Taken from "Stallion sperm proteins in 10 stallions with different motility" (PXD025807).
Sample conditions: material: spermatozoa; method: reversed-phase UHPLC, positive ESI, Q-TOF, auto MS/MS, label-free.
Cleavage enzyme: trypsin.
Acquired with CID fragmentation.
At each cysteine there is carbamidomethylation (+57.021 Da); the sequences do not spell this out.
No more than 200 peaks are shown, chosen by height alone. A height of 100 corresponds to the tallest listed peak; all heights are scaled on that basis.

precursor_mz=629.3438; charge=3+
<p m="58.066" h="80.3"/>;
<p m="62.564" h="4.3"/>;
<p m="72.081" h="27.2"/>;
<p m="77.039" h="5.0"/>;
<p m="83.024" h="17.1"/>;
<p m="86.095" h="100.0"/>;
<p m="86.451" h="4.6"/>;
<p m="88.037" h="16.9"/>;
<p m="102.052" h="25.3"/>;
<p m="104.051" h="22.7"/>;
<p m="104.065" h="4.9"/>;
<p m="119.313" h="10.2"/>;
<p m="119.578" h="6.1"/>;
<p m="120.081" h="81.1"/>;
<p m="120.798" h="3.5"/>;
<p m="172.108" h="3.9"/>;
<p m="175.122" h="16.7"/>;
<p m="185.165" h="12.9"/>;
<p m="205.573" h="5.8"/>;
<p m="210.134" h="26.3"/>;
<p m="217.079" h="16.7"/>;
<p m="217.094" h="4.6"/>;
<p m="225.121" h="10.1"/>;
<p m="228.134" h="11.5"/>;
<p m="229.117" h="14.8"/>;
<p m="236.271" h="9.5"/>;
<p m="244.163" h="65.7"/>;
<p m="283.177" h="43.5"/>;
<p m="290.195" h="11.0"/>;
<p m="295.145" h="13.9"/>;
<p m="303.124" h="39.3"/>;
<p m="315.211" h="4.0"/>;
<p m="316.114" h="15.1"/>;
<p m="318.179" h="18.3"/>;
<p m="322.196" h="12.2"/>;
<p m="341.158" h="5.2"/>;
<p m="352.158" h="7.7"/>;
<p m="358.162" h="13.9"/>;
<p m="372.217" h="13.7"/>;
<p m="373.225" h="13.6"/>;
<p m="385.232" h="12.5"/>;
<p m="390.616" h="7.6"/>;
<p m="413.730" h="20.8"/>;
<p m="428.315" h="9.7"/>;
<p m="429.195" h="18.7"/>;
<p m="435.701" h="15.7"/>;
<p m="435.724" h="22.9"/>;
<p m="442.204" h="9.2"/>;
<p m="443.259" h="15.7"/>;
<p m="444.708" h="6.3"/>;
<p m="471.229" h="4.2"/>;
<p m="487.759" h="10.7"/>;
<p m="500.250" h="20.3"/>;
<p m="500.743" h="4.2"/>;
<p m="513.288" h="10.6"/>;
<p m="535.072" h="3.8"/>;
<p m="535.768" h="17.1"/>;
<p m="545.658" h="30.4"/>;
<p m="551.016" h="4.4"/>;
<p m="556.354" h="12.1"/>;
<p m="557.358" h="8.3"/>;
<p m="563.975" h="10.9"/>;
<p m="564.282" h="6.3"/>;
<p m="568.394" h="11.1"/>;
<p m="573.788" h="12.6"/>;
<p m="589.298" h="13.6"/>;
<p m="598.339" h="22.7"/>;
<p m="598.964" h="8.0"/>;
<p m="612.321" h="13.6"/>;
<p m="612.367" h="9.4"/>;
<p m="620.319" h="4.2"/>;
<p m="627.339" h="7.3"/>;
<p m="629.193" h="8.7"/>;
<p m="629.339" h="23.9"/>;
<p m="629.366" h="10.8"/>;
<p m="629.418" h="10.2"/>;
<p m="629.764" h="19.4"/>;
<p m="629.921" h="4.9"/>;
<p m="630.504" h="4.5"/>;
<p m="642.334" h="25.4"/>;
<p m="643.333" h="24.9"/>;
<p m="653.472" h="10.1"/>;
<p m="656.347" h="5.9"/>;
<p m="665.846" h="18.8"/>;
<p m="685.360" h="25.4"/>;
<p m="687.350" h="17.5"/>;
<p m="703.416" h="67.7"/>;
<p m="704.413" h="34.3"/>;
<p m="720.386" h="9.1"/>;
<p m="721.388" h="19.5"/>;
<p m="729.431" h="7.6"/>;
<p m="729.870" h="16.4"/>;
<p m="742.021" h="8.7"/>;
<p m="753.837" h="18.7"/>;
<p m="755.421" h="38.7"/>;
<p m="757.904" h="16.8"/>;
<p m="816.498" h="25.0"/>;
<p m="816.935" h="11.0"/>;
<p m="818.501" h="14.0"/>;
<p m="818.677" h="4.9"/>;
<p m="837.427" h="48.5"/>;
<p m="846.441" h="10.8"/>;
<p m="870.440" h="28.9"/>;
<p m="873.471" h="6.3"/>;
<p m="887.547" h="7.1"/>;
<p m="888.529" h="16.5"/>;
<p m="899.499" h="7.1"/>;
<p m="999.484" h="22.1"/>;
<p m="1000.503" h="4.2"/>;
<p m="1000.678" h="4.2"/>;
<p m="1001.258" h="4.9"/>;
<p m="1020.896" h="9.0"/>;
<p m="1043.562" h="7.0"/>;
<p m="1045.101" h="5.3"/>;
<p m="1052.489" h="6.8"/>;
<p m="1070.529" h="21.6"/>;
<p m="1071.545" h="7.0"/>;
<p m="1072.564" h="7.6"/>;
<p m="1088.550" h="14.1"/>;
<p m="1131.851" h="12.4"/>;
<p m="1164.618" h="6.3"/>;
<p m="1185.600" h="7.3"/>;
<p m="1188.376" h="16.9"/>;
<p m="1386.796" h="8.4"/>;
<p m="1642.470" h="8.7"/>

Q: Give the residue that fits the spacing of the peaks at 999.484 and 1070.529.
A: The interval measures 71.045 and matches alanine (A), residue mass 71.037.

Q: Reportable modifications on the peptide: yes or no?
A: No reportable modification.

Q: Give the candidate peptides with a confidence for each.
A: {"RWGLEIDEALFLAGAPK": 0.99}

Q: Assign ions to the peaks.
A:
ion	m/z
Imm-L/I	86.095
Imm-F	120.081
y2	244.163
DEA internal	316.114
EID internal	358.162
y4	372.217
IDEA internal	429.195
b7++	435.724
y5	443.259
b8++	500.250
b4	513.288
b9++	535.768
y6	556.354
y6 isotope	557.358
b5	642.334
b11++	665.846
y7	703.416
b6	755.421
b13++	757.904
y8	816.498
b7	870.440
y9	887.547
b8	999.484
b9	1070.529

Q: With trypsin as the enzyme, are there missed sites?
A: Missed sites: 1, after R1.